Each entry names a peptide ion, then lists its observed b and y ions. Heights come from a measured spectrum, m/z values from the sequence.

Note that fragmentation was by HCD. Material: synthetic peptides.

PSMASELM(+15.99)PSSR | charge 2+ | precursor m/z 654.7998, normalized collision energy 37
(175.119 26%) = y1
(185.092 100%) = b2
(262.151 8%) = y2
(316.133 34%) = b3
(349.183 3%) = y3
(387.170 17%) = b4
(446.236 84%) = y4
(593.271 16%) = y5
(603.244 4%) = b6
(706.355 22%) = y6
(835.398 13%) = y7
(922.430 33%) = y8
(993.467 28%) = y9
(1124.507 12%) = y10
(1211.539 21%) = y11

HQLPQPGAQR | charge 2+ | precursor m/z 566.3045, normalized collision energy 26
(175.119 4%) = y1
(266.125 56%) = b2
(374.215 3%) = y3
(377.204 5%) = y7(2+)
(379.209 42%) = b3
(497.775 8%) = y9(2+)
(528.289 14%) = y5
(604.320 9%) = b5
(753.400 100%) = y7
(866.484 63%) = y8
(994.543 16%) = y9

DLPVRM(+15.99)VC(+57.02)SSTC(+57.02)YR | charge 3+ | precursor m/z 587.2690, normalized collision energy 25
(175.119 2%) = y1
(229.118 14%) = b2
(387.166 1%) = y6(2+)
(498.213 3%) = y3
(599.261 5%) = y4
(668.284 6%) = y10(2+)
(686.293 7%) = y5
(717.818 8%) = y11(2+)
(766.344 100%) = y12(2+)
(773.325 14%) = y6
(827.444 1%) = b7
(933.355 5%) = y7

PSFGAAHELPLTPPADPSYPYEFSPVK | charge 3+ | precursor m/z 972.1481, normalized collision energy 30
(147.113 7%) = y1
(185.092 7%) = b2
(343.234 12%) = y3
(399.182 3%) = b8(2+)
(430.266 4%) = y4
(455.725 7%) = b9(2+)
(483.750 4%) = y8(2+)
(504.251 8%) = b10(2+)
(531.256 3%) = b6
(565.282 2%) = y9(2+)
(577.334 4%) = y5
(611.317 3%) = b12(2+)
(657.324 5%) = y11(2+)
(668.315 8%) = b7
(706.377 4%) = y6
(797.358 20%) = b8
(798.883 8%) = y14(2+)
(847.409 100%) = y15(2+)
(910.442 43%) = b9
(966.493 26%) = y8
(1007.495 4%) = b10
(1120.579 9%) = b11
(1129.556 5%) = y9
(1216.589 6%) = y10
(1221.626 27%) = b12
(1313.641 30%) = y11
(1428.668 5%) = y12
(1596.758 8%) = y14
(1693.811 4%) = y15

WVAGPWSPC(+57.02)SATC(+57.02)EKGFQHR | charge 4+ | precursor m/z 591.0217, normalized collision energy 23
(286.155 6%) = b2
(312.178 1%) = y2
(440.875 1%) = y11(3+)
(526.570 100%) = y13(3+)
(555.580 11%) = y14(3+)
(581.775 17%) = y9(2+)
(617.293 2%) = y10(2+)
(649.958 9%) = y16(3+)
(660.809 14%) = y11(2+)
(692.644 5%) = y18(3+)
(697.346 11%) = b6
(740.825 10%) = y12(2+)
(784.378 12%) = b7
(789.351 78%) = y13(2+)
(832.867 9%) = y14(2+)

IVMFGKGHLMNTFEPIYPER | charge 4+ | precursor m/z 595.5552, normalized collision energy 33
(175.119 22%) = y1
(213.160 42%) = b2
(282.642 5%) = y4(2+)
(304.162 5%) = y2
(344.200 12%) = b3
(387.711 39%) = y6(2+)
(401.214 67%) = y3
(491.269 2%) = b4
(492.278 3%) = b9(2+)
(557.799 2%) = b10(2+)
(564.278 100%) = y4
(568.286 2%) = b15(3+)
(614.820 10%) = b11(2+)
(665.344 19%) = b12(2+)
(677.362 25%) = y5
(738.878 6%) = b13(2+)
(755.374 5%) = y12(2+)
(774.414 58%) = y6
(803.399 11%) = b14(2+)
(851.926 4%) = b15(2+)
(870.465 3%) = b8
(903.457 6%) = y7
(983.549 2%) = b9
(1114.590 3%) = b10
(1265.616 3%) = y10

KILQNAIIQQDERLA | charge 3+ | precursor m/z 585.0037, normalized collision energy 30
(203.139 4%) = y2
(242.186 1%) = b2
(299.190 10%) = b5(2+)
(334.708 29%) = b6(2+)
(355.270 4%) = b3
(359.240 14%) = y3
(366.188 4%) = y6(2+)
(391.250 7%) = b7(2+)
(430.217 8%) = y7(2+)
(447.792 3%) = b8(2+)
(483.329 7%) = b4
(486.759 7%) = y8(2+)
(488.283 49%) = y4
(575.851 2%) = b10(2+)
(597.372 28%) = b5
(603.310 55%) = y5
(668.409 85%) = b6
(731.368 85%) = y6
(775.936 7%) = b13(2+)
(781.493 100%) = b7
(832.478 1%) = b14(2+)
(859.427 77%) = y7
(894.577 30%) = b8
(972.511 39%) = y8
(1022.636 4%) = b9
(1085.595 3%) = y9

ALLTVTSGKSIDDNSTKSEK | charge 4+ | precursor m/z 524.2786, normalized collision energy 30
(147.113 25%) = y1
(185.128 70%) = b2
(298.213 6%) = b3
(363.187 11%) = y3
(397.206 14%) = y7(2+)
(454.720 7%) = y8(2+)
(499.246 5%) = y14(3+)
(512.233 5%) = y9(2+)
(532.929 15%) = y15(3+)
(565.951 20%) = y16(3+)
(592.330 7%) = y5
(599.634 32%) = y17(3+)
(612.291 13%) = y11(2+)
(637.329 60%) = y18(3+)
(676.339 14%) = y12(2+)
(679.362 12%) = y6
(704.849 20%) = y13(2+)
(748.365 42%) = y14(2+)
(793.405 10%) = y7
(798.889 100%) = y15(2+)
(848.423 59%) = y16(2+)
(898.947 46%) = y17(2+)
(1023.459 11%) = y9
(1223.575 7%) = y11

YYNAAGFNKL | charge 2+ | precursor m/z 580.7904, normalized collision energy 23
(132.102 6%) = y1
(260.197 5%) = y2
(327.134 38%) = b2
(374.240 8%) = y3
(417.727 4%) = y8(2+)
(441.177 21%) = b3
(499.259 4%) = y9(2+)
(512.214 12%) = b4
(521.308 6%) = y4
(578.330 32%) = y5
(583.251 11%) = b5
(649.367 35%) = y6
(720.404 29%) = y7
(834.447 100%) = y8
(997.510 13%) = y9
(1029.479 3%) = b9

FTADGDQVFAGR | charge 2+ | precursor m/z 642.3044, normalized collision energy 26
(175.119 42%) = y1
(232.140 22%) = y2
(249.123 35%) = b2
(303.178 16%) = y3
(435.187 16%) = b4
(450.246 51%) = y4
(518.246 35%) = y10(2+)
(549.314 28%) = y5
(568.770 20%) = y11(2+)
(677.373 25%) = y6
(792.400 16%) = y7
(834.363 13%) = b8
(849.421 54%) = y8
(964.448 95%) = y9
(1035.485 100%) = y10
(1136.533 27%) = y11